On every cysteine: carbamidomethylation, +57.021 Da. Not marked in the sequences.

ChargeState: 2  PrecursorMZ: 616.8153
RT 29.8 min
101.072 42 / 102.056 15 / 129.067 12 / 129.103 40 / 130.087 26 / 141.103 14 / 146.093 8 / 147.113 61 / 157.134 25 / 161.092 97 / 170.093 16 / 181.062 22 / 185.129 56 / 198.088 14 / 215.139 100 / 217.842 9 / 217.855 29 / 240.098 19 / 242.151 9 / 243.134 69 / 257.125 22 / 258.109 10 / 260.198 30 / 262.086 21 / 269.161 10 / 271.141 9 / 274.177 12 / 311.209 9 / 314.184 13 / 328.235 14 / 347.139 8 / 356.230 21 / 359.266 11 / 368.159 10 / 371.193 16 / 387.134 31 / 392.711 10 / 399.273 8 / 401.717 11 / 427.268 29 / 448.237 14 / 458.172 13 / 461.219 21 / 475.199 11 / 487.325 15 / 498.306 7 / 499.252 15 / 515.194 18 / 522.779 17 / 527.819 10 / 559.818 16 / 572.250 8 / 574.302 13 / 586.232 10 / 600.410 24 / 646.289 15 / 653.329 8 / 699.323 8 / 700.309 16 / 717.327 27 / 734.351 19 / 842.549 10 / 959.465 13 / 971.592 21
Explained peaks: 161.09 y2 | 274.18 y3 | 243.13 b2 | 371.19 b3 | 499.25 b4 | 646.29 b5 | 717.33 b6 | 959.47 b7 | 498.31 y4-H2O | 653.33 b6-CH4SO | 215.14 a2 | 347.14 internal QM(+15.99)A | 427.27 internal AK(+114.04)I | 461.22 internal M(+15.99)AK(+114.04) | 475.20 internal QQM(+15.99)A | 574.30 internal M(+15.99)AK(+114.04)I | 101.07 immonium Q | 102.06 immonium E
Possible peptides:
* LEQQM(+15.99)AK(+114.04)IAA (90%)
Mods: oxidation on M5 and a diglycine remnant of ubiquitin on K7; Formula: C51H89N15O18S; Theoretical neutral mass: 1231.6231 Da; Mass error: -5.7 ppm; Intensity explained: 39%; Bond coverage: 7 of 9; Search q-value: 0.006; Source protein: Coronin-1C (CORO1C, Q9ULV4); Position in protein: 465-474; Protein's organism: Homo sapiens; Precursor neutral mass: 1231.616 Da

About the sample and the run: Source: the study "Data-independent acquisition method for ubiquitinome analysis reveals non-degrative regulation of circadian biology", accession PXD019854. The sample originates from Homo sapiens. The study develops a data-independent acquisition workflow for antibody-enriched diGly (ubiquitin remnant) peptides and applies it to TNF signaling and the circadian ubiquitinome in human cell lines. Sample details: strain: U2OS; material: cells; treatment: MG132 (proteasome inhibitor); dose: 10 µM; time: 4 h; medium: DMEM with 10% fetal bovine serum; extract: diGly (K-ε-GG) antibody enrichment; fraction: pool P2. Peptides were generated by digestion with trypsin. How were the spectra acquired? On Q Exactive, using HCD.